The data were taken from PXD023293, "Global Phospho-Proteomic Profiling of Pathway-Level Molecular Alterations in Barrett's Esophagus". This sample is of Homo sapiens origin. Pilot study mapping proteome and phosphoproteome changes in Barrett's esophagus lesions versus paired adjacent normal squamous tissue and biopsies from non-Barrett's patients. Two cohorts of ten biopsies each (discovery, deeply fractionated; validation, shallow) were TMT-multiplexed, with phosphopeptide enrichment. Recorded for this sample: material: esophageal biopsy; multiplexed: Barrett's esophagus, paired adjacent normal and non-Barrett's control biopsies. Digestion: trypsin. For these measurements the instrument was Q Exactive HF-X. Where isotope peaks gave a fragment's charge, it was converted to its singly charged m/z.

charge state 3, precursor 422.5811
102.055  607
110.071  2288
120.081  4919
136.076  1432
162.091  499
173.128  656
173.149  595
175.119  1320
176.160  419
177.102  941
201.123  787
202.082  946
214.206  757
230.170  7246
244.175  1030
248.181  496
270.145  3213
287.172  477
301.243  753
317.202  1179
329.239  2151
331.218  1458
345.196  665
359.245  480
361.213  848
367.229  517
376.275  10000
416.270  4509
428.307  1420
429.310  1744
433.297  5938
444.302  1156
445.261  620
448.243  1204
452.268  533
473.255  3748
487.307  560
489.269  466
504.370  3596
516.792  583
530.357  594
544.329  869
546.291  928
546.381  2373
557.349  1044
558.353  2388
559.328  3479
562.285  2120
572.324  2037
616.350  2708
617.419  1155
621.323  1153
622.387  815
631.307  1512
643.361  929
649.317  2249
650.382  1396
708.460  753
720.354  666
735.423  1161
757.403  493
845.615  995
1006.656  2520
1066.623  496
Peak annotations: 376.275: y1 | 433.297: y2 | 546.381: y3 | 617.419: y4 | 317.202: b1 | 448.243: b2 | 562.285: b3 | 649.317: b4 | 720.354: b5 | 359.245: y1-NH3 | 416.270: y2-NH3 | 631.307: b4-H2O | 621.323: a4 | 230.170: cleaved tag
ID: (+229.16)-SMNSALGK(+229.16)
Estimated confidence: very high, 99%
Modifications: a TMT 6/10/11-plex tag on the N-terminus and a TMT 6/10/11-plex tag on K8
Elemental formula: C48[13C]8H98N12[15N]2O16S
Monoisotopic mass: 1264.7215 Da
Precursor error: -0.0 ppm
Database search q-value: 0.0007
Precursor neutral mass: 1264.721 Da
Order taken from the database: none